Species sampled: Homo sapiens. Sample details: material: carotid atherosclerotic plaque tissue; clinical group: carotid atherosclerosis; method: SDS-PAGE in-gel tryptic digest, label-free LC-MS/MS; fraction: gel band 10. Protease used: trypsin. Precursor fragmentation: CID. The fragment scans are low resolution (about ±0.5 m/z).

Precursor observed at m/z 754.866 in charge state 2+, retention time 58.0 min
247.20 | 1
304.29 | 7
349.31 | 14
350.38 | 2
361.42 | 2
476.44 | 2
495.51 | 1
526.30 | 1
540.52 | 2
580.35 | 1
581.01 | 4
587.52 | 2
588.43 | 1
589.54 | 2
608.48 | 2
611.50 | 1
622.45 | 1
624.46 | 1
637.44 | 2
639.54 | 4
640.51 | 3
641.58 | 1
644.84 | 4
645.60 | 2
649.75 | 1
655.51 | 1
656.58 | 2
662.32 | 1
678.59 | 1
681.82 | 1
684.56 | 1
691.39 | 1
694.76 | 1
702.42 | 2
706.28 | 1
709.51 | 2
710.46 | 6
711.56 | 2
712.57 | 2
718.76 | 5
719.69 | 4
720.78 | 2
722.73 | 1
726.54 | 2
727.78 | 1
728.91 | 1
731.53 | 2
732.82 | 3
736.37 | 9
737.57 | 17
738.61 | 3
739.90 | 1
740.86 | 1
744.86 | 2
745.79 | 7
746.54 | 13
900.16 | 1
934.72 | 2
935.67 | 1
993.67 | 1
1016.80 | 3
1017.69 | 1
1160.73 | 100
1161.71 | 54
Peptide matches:
1) (cam)-YKPESEELTAER: moderate, 80%
2) none of these: very low, 20%
Observed mass: 1507.717 Da
Interpreted peaks: {"304.29": "y2", "1160.73": "y10", "581.01": "y10++", "644.84": "y11++", "349.31": "b2", "350.38": "b2 M+1", "1161.71": "y10 M+1"}